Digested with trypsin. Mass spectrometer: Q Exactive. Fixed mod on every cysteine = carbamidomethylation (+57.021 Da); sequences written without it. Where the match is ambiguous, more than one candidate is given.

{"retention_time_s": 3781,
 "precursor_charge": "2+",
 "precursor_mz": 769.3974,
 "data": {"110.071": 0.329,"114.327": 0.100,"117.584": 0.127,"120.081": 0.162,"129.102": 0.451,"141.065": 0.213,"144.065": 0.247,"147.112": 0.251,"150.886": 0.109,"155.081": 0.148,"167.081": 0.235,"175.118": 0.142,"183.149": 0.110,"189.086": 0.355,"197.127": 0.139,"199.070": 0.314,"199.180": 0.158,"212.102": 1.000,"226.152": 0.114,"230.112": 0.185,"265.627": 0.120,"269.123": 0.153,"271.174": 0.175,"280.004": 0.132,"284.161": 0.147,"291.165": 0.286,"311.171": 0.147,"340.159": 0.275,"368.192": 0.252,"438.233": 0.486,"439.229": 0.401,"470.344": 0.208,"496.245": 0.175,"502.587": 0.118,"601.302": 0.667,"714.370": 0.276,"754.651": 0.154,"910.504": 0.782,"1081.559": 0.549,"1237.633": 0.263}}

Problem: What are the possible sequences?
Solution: GTAAGVGNPVIYFGSK (prob. 99%)

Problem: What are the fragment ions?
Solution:
120.08: immonium F
129.10: y1-H2O+
141.07: b2-H2O+
147.11: y1+
197.13: PV internal
212.10: b3-H2O+
230.11: b3+
269.12: GNP internal
291.17: y3+
311.17: NPV internal
340.16: b5-H2O+
368.19: VGNP internal
438.23: y4+
439.23: b6-H2O+
496.25: b7-H2O+
601.30: y5+
714.37: y6+
910.50: y8+
1081.56: y10+
1237.63: y12+

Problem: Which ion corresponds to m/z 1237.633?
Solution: Assignment for m/z 1237.633: y12+, i.e. the last 12 residues (GVGNPVIYFGSK), charge 1+.

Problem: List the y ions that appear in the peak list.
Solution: y1, y3, y4, y5, y6, y8, y10 and y12.

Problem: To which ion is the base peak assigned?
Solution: The ion b3-H2O+ gives the peak at m/z 212.102; it corresponds to the first 3 residues (GTA), charge 1+ after loss of water.

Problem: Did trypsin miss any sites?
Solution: None were missed.